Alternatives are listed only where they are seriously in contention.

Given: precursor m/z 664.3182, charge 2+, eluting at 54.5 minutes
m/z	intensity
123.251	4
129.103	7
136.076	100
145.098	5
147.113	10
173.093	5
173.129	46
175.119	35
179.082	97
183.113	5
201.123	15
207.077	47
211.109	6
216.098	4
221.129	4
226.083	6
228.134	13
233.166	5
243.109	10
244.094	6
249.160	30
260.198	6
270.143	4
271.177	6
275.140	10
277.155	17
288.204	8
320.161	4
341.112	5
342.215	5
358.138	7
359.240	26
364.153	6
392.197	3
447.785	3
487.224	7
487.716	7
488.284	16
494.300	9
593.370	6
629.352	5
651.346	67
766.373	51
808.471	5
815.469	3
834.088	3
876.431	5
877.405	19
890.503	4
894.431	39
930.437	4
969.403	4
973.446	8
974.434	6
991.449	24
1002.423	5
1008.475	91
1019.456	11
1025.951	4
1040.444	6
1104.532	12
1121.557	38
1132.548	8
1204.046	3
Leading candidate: [Carbamyl]-YLNQDYEALR (confidence 99%)
Bond coverage: 9 of 9
Protein's organism: Homo sapiens
Observed mass: 1326.622 Da
Annotation: 136.076 = Imm-Y | 175.119 = y1 | 179.082 = a1 | 207.077 = b1 | 216.098 = int(QD-CO) | 228.134 = int(LN) | 243.109 = int(NQ) | 244.094 = int(QD) | 271.177 = y2-NH3 | 288.204 = y2 | 320.161 = b2 | 342.215 = y3-NH3 | 358.138 = int(NQD) | 359.240 = y3 | 364.153 = int(YEA) | 488.284 = y4 | 651.346 = y5 | 766.373 = y6 | 877.405 = y7-NH3 | 894.431 = y7 | 969.403 = b7 | 991.449 = y8-NH3 | 1008.475 = y8 | 1104.532 = y9-NH3 | 1121.557 = y9

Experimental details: The sample was obtained from Homo sapiens. The sample: clinical group: histologically normal; time: adult; material: monocytes; extract: basic reversed-phase peptide fractionation; method: basic reversed-phase fractionation, LTQ Orbitrap Elite; fraction: 19. The protease here was trypsin. How were the ions fragmented? By HCD.